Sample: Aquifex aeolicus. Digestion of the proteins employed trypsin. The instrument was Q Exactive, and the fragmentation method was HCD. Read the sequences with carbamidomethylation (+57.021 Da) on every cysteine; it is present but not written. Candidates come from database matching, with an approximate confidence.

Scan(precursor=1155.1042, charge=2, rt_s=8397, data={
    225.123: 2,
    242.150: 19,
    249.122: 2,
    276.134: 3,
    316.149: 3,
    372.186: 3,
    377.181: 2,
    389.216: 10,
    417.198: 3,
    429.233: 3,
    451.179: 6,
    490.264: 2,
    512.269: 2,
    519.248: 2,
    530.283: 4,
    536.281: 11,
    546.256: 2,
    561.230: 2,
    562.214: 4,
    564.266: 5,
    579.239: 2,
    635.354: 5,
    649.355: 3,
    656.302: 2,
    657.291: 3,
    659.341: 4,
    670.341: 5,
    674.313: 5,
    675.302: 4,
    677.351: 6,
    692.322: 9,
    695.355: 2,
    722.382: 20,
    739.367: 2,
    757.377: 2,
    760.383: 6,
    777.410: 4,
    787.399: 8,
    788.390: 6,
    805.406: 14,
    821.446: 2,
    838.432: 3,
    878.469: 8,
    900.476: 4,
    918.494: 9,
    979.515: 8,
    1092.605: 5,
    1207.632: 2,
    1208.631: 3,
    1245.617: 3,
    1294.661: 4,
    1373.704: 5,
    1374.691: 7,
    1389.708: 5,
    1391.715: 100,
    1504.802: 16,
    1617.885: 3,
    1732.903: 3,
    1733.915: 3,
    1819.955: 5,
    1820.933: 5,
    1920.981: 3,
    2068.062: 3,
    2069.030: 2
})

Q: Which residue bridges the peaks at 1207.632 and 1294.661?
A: Gap of 87.029 observed, consistent with residue mass 87.032 for serine (S).

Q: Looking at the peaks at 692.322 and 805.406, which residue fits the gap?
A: gap=113.084; residue=leucine or isoleucine (L/I); residue mass=113.084

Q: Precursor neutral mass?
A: From (m/z − 1.00728) × 2 we get 2308.194 Da.

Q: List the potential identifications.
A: IQFTSDLLPSDITGVSVFNQK
Estimated probability: 0.99

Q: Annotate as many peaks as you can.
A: y13 at 1391.72, y6 at 722.38, b2 at 242.15, y14 at 1504.80, b7 at 805.41, y4 at 536.28, b3 at 389.22, b6 at 692.32, b8 at 918.49, y8 at 878.47, y9 at 979.52, b7-H2O at 787.40, y13-NH3 at 1374.69, internal-FTSD at 451.18, b7-NH3 at 788.39, y10 at 1092.61, y17 at 1819.96, y13-H2O at 1373.70, b6-H2O at 674.31, y5 at 635.35, y12 at 1294.66, b6-NH3 at 675.30, a7 at 777.41, b8-H2O at 900.48, internal-TSDL at 417.20, y16 isotope at 1733.92, y15 at 1617.89, internal-SDLL at 429.23, b18 at 1920.98, b3-NH3 at 372.19, internal-SDL at 316.15, y16 at 1732.90, internal-QF at 276.13, y11 isotope at 1208.63, y19 at 2068.06, b4 at 490.26, internal-QFT at 377.18, y11 at 1207.63, internal-FT at 249.12, b2-NH3 at 225.12, y7 at 821.45, y4-NH3 at 519.25

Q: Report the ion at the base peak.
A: m/z 1391.715 is y13: the last 13 residues (PSDITGVSVFNQK), charge 1+.

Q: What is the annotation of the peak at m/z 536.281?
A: The ion observed at m/z 536.281 is y4. It represents the last 4 residues (FNQK), charge 1+.

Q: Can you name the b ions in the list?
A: b2, b3, b4, b6, b7, b8 and b18.